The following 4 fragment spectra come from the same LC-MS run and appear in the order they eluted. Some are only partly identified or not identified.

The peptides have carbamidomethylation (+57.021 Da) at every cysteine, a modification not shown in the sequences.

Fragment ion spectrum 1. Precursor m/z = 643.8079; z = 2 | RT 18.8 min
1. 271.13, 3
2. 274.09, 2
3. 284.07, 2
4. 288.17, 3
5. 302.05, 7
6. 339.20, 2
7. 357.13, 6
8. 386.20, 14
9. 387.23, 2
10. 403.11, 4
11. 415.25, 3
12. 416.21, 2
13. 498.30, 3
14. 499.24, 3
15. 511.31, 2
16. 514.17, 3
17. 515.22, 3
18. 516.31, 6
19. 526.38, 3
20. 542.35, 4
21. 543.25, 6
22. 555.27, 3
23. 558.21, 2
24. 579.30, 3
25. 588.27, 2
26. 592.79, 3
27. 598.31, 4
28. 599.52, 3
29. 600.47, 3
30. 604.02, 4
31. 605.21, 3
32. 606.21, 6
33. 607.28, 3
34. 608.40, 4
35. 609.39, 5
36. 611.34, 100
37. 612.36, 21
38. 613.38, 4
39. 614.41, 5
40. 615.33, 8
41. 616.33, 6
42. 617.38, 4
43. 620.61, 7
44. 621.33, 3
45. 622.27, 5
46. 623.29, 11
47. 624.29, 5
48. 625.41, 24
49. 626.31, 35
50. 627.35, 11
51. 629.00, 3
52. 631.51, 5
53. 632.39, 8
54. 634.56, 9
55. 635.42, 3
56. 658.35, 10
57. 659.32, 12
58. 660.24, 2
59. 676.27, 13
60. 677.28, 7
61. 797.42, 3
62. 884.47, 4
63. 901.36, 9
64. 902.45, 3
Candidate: SSSNNSVPGAPNR [toss-up, 60%]
Annotated peaks: y3 +PNR at 386.20; y5 +GA at 514.17; y6 +P at 611.34; y8 +SV at 797.42; b7 at 676.27; b10 +PGA at 901.36; y2-H2O at 271.13; b7-H2O at 658.35; b7-NH3 at 659.32; prec-H2O 2+ at 634.56; y3 M+1 at 387.23; y6 M+1 at 612.36; b7-NH3 M+1 at 660.24; b7 M+1 at 677.28; b10 M+1 at 902.45

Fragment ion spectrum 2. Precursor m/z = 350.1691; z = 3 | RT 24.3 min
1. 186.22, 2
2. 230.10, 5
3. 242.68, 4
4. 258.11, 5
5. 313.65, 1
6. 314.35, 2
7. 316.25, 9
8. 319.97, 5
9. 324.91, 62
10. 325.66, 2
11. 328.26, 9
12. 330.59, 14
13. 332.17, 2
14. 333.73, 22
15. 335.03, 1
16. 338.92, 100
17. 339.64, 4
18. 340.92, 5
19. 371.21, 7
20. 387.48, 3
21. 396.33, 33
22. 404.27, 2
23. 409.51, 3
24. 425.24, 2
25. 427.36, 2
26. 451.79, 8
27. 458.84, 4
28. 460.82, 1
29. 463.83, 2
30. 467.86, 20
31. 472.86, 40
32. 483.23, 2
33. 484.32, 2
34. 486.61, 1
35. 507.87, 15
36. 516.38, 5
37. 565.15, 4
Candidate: NE[+14.0157]CFLSHK [very likely, 90%]
Modifications: methylation on E2 | Formula: C45H69N13O14S | Error: +4.5 ppm | Order not fixed by the main ion series: S6-H7
Annotated peaks: y3 +SHK at 371.21; y4 +L at 484.32; y4 2+ at 242.68; y5 2+ +F at 316.25; y6 2+ +C at 396.33; y7 2+ +E[+14.0157] at 467.86; b2 +NE[+14.0157] at 258.11; b4 +CF at 565.15; b5 2+ +L at 339.64; b7 2+ +SH at 451.79; b5-H2O 2+ at 330.59; a2 at 230.10

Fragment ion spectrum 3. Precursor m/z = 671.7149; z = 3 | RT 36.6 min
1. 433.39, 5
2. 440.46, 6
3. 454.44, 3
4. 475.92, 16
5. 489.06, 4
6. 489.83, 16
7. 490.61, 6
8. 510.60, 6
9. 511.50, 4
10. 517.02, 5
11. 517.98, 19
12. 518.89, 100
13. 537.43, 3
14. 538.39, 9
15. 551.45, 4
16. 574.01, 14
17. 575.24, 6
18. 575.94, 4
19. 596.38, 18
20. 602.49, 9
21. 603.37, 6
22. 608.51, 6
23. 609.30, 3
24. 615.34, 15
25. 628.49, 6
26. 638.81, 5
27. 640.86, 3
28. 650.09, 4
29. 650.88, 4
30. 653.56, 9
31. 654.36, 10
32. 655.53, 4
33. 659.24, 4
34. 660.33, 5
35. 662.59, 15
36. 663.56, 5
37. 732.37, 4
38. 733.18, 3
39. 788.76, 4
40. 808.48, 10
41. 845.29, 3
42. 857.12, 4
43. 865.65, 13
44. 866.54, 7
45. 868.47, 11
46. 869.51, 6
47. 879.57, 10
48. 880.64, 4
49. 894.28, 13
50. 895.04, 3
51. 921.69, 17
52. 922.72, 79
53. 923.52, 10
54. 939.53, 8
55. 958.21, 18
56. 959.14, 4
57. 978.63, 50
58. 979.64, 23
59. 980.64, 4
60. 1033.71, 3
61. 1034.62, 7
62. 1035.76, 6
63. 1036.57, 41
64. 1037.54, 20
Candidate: none found

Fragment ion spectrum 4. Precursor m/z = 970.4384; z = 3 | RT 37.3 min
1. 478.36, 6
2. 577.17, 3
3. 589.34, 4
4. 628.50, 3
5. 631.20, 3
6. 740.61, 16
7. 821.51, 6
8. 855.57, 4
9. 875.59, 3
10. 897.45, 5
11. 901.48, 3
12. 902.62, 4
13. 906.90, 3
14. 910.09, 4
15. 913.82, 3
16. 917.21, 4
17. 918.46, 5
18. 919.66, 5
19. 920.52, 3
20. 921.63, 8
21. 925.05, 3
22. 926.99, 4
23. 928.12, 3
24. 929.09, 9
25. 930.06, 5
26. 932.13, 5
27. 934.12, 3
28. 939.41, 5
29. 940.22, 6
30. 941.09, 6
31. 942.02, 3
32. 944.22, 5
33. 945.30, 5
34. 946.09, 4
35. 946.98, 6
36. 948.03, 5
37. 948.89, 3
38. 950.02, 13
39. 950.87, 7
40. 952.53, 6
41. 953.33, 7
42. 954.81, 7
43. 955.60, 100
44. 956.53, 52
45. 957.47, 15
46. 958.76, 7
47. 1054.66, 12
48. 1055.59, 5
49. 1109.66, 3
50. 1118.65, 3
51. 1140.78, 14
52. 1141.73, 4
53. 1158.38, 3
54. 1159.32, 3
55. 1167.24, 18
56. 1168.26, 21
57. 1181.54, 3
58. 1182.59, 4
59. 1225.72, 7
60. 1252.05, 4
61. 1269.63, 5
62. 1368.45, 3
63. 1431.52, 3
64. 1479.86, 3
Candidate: GSSTEDPGPDLASYPLSQVPDDAAVLVR + an iron(III) ion in place of three protons (+52.911 Da) (site open) [toss-up, 40%]
Annotated peaks: y6 at 628.50; y9 +PDD at 955.60; y10 +V at 1054.66; y11 +Q at 1182.59; y12 +S at 1269.63; y14 +PL at 1479.86; y14 2+ at 740.61; y21 2+ at 1118.65; y22 2+ +P at 1167.24; b6 at 577.17; b23-H2O 2+ at 1168.26; y9 M+1 at 956.53; y10 M+1 at 1055.59

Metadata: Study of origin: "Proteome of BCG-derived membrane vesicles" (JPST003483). In terms of species, the sample is from Mycobacterium tuberculosis variant bovis BCG. Experimental condition: strain: BCG; material: membrane vesicles; extract: SDS-PAGE in-gel tryptic digest. Enzymatic digestion was performed using trypsin. Spectra from LTQ Orbitrap Velos Pro. Low-resolution MS/MS; allow 0.5 m/z on fragment masses.